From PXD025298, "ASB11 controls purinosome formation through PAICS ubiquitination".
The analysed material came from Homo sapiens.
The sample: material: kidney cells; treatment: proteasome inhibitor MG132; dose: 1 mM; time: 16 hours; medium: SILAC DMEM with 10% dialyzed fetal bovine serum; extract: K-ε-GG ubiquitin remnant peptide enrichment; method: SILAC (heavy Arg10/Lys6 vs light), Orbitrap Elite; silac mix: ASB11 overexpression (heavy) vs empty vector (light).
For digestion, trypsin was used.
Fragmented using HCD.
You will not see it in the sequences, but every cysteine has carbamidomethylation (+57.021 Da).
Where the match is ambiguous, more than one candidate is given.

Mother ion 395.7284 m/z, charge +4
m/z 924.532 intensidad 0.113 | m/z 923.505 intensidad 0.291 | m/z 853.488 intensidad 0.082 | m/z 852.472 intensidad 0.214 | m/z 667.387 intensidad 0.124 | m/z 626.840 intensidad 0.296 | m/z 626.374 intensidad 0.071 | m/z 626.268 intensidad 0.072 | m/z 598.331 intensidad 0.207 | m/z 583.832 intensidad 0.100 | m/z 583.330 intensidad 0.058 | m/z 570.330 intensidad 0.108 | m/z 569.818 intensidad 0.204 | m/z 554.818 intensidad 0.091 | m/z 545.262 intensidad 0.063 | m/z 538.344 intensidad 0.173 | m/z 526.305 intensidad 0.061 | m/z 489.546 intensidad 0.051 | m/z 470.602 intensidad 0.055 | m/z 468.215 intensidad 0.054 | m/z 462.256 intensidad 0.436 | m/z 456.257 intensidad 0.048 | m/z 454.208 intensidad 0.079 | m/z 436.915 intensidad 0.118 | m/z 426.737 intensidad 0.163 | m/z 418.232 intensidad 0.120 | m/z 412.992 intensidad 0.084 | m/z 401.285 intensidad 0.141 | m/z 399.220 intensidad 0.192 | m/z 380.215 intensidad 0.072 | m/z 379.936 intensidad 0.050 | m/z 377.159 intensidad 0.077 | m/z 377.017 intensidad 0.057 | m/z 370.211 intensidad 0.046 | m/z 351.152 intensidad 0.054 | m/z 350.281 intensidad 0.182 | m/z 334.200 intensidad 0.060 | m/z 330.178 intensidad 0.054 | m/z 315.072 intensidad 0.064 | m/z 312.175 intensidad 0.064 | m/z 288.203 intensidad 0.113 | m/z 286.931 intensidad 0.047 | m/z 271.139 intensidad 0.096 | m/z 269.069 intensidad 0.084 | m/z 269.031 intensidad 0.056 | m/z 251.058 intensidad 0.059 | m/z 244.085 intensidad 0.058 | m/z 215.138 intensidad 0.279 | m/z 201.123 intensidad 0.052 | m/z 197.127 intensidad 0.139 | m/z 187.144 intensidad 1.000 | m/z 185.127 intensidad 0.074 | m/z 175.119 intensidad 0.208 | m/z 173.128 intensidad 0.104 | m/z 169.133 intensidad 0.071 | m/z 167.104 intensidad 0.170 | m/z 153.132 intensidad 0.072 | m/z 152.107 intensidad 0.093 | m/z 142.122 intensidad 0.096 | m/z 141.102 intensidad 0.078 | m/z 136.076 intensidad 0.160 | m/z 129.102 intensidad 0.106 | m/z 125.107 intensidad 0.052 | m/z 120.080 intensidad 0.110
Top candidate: LTLSK[GG]AGQEHLLR (confidence 99%)
Modifications: a diglycine remnant of ubiquitin on K5 | Calculated mass: 1578.8842 Da | Share of listed intensity explained: 51% | Cleavages seen: 10 of 12 | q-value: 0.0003 | From protein: UDP-N-acetylhexosamine pyrophosphorylase (UAP1, Q16222) | Residues whose order the peaks leave open: L1-T2, G7-Q8
Marked peaks:
173.128,int(LS-CO)
175.119,y1
187.144,a2
197.127,b2-H2O
201.123,int(LS)
215.138,b2
288.203,y2
330.178,int(SK[GG])
334.200,y5^2
401.285,y3
418.232,y10^3
426.737,y7^2
462.256,y8^2
538.344,y4
583.330,y9^2
626.840,y10^2
667.387,y5
852.472,y7
853.488,y7+i
923.505,y8